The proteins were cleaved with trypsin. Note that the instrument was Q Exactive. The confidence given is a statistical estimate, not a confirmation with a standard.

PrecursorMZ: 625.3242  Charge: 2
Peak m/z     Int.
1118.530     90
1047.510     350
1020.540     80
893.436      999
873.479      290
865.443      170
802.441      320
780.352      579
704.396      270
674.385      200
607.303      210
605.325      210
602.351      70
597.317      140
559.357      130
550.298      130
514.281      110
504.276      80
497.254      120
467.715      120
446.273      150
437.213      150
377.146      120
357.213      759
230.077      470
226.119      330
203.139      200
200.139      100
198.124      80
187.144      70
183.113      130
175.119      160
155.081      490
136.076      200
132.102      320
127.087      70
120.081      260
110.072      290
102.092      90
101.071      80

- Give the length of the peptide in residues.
  Number of residues: 12.

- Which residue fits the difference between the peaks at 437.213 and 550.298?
  Measured gap 113.085 versus residue mass 113.084: a match to leucine or isoleucine (L/I).

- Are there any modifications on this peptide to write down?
  The answer is no.

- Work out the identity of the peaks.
  132.102 y1
203.139 y2
357.213 y4
437.213 b4
550.298 b5
780.352 b7
893.436 b8
1047.510 b10
865.443 a8
127.087 internal PG-CO
155.081 internal PG
226.119 internal PGA
110.072 imm(H)

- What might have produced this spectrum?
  {"AVEHLDDLPGAL": 0.99}